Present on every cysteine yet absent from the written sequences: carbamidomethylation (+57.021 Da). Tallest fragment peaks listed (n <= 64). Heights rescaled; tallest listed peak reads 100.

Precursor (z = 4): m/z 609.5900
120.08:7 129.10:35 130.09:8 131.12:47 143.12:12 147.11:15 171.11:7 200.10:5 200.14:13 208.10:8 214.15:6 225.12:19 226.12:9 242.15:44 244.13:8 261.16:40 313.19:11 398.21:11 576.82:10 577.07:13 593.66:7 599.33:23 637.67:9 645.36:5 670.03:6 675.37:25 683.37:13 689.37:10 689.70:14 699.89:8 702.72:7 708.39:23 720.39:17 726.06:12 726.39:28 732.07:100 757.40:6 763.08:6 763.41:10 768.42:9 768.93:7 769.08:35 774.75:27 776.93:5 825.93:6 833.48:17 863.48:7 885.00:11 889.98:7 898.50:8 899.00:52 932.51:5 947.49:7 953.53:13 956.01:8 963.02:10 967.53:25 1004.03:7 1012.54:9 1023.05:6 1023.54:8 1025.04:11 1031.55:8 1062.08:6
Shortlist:
1) IQAVIDAGVCRRLVELLMHNK: 99%
Monoisotopic mass: 2434.3301 Da
Error: +0.3 ppm
Matched intensity: 49%
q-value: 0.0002
Species: Trichoplusia ni
Residues the ladder does not order: A7-M18
Annotation:
y1-H2O+	129.10
y1-NH3+	130.09
internal-AV-CO	143.12
y1+	147.11
internal-AV	171.11
internal-QA	200.10
a2+	214.15
b2-NH3+	225.12
b2+	242.15
y2-NH3+	244.13
y2+	261.16
b3+	313.19
y3+	398.21
y15+++	599.33
y16+++	637.67
y17+++	675.37
y18+++	708.39
y19+++	732.07
y20+++	774.75
y15-NH3++	889.98
y15++	898.50
y16-NH3++	947.49
y16++	956.01
y17-NH3++	1004.03
y17++	1012.54
y18++	1062.08

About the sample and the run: Source organism: Trichoplusia ni. Experimental condition: strain: High Five cells; material: purified recombinant human UBR4/KCMF1/CALM1 complex with copurified insect proteins; extract: HisTrap affinity and size-exclusion purification. The protease here was trypsin. Acquisition details: instrument Orbitrap Exploris 480, fragmentation HCD.